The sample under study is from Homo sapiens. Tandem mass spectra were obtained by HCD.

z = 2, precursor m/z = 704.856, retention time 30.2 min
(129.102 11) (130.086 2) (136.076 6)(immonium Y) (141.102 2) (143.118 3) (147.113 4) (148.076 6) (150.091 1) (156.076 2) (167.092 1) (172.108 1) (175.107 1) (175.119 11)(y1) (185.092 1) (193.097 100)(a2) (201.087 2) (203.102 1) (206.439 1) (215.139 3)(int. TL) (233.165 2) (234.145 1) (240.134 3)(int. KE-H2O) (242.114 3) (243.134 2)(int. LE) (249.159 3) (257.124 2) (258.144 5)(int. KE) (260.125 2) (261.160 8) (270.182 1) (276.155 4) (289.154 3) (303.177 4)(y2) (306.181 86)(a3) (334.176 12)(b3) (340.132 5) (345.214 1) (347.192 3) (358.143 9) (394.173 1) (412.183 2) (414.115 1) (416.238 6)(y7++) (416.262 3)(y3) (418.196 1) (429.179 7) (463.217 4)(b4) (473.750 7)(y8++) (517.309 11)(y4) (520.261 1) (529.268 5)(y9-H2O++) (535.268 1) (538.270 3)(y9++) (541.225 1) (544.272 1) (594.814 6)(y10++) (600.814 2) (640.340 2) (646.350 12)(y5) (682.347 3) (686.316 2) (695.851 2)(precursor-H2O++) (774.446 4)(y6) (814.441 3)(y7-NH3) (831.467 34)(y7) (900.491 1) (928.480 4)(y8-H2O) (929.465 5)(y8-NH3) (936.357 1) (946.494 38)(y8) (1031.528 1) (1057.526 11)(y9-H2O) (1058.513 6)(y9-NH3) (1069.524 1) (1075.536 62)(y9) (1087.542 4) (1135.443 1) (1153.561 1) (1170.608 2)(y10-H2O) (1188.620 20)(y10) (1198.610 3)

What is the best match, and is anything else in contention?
{"GYLEN(+0.98)GKETLQR": 0.99}

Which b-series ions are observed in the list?
b3 and b4.

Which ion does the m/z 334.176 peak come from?
m/z 334.176 represents b3, namely the first 3 residues (GYL), charge 1+.

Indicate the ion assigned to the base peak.
The peak at m/z 193.097 belongs to a2, i.e. the first 2 residues (GY), charge 1+, minus CO.